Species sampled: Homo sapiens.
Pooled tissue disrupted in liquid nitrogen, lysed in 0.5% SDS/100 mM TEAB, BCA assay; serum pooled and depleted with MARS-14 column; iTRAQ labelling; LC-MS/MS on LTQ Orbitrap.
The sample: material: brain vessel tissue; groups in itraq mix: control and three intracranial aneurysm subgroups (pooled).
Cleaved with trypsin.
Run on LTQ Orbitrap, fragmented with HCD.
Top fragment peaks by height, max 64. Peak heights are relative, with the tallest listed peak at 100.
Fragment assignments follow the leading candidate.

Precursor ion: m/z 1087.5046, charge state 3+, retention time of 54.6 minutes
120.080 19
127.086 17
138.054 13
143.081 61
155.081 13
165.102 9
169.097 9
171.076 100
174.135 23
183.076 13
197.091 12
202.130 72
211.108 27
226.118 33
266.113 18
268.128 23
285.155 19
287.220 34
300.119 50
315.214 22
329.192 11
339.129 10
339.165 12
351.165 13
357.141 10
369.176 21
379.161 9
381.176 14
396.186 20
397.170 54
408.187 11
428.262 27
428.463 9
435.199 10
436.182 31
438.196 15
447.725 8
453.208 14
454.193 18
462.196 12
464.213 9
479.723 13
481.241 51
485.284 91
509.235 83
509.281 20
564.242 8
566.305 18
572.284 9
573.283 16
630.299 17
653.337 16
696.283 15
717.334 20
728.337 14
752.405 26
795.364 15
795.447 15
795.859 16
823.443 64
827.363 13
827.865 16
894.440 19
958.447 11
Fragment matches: 329.192 y3 +GPR | 165.102 y3^2 | 573.283 y5 +PM[+15.9949] | 630.299 y6 +G | 717.334 y7 +S | 958.447 y10 +P[+15.9949]GA | 479.723 y10^2 | 827.363 y17^2 | 202.130 b1 +[+144.1021]-G | 315.214 b2 +L | 428.262 b3 +P[+15.9949] | 485.284 b4 +G | 752.405 b7 +PP[+15.9949]G | 823.443 b8 +A | 509.281 y5-64 | 566.305 y6-64 | 653.337 y7-64 | 894.440 y10-64 | 447.725 y10-64^2 | 564.242 y12-17^2 | 795.364 y17-64^2 | 174.135 a1 | 287.220 a2 | 795.447 a8 | 268.128 internal P[+15.9949]GP | 300.119 internal P[+15.9949]GE | 339.165 internal PP[+15.9949]GA | 357.141 internal GEP[+15.9949]G | 381.176 internal P[+15.9949]GPP[+15.9949] | 396.186 internal P[+15.9949]GPQ | 397.170 internal P[+15.9949]GEP | 438.196 internal P[+15.9949]GPP[+15.9949]G | 453.208 internal P[+15.9949]GPQG | 454.193 internal P[+15.9949]GEPG | 509.235 internal P[+15.9949]GPP[+15.9949]GA | 120.080 imm(F) | 795.859 y17-64^2 M+1 | 827.865 y17^2 M+1
Best match: [+144.1021]-GLP[+15.9949]GPP[+15.9949]GAP[+15.9949]GPQGFQGP[+15.9949]P[+15.9949]GEPGEP[+15.9949]GASGPM[+15.9949]GPR
Certainty: 20%
Other contenders: [+144.1021]-GLP[+15.9949]GP[+15.9949]PGAP[+15.9949]GPQGFQGPP[+15.9949]GEP[+15.9949]GEP[+15.9949]GASGPM[+15.9949]GPR [20%]
Precursor neutral mass: 3259.492 Da